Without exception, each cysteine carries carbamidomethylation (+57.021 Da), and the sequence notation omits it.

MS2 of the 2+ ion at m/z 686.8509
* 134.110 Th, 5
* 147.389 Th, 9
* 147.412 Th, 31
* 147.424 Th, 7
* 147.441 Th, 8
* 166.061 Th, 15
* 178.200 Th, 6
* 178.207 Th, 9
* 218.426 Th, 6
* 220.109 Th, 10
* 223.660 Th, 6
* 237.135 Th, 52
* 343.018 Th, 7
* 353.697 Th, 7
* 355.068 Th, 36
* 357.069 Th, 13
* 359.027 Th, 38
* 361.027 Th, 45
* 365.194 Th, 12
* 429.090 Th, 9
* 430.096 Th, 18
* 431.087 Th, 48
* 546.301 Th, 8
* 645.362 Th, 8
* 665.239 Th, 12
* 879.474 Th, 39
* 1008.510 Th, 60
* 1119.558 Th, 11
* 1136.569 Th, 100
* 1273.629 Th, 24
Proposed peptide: VHQEYAVNVASR, probability 0.99
Modified residues: none
Share of listed intensity explained: 46%
Bonds covered: 6 of 11
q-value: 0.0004
From protein: Protein lava lamp-like (LOC113508037, A0A7E5X0V2)
Position in protein: 1049-1060
Taxon: Trichoplusia ni
Order taken from the database: Y5-A6, N8-R12
Peak assignments:
546.301: y5
645.362: y6
879.474: y8
1008.510: y9
1136.569: y10
1273.629: y11
237.135: b2
365.194: b3

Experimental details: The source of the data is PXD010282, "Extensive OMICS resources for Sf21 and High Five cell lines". Species listed for the study: Spodoptera frugiperda and Trichoplusia ni. Digestion enzyme: trypsin. Where isotope peaks gave a fragment's charge, it was converted to its singly charged m/z.